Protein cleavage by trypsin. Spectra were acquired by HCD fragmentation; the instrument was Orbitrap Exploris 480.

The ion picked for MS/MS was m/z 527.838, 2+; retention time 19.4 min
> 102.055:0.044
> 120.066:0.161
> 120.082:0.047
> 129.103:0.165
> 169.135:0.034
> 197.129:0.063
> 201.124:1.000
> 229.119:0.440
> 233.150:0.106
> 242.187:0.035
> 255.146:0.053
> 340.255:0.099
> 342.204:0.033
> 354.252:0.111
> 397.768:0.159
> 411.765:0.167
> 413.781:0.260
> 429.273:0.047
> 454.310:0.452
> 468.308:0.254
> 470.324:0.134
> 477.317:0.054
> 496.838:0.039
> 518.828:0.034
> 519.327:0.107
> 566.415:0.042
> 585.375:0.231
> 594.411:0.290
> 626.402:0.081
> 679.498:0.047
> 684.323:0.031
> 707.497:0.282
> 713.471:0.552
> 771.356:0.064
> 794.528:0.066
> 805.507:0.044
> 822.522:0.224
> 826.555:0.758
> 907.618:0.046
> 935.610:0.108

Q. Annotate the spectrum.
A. 102.055 y1-H2O | 120.066 y1 | 169.135 int(PV-CO) | 197.129 int(PV) | 201.124 a2 | 229.119 b2 | 233.150 y2 | 242.187 int(LK) | 342.204 b3 | 411.765 b7^2 | 413.781 y7^2 | 429.273 y4 | 468.308 b8^2 | 470.324 y8^2 | 518.828 parent-H2O^2 | 519.327 parent-NH3^2 | 585.375 y5 | 626.402 b5 | 713.471 y6 | 794.528 a7 | 822.522 b7 | 826.555 y7 | 907.618 a8 | 935.610 b8

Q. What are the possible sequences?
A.
  DILKRPVIT (confidence 0.99)

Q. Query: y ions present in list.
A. y1, y2, y4, y5, y6, y7 and y8.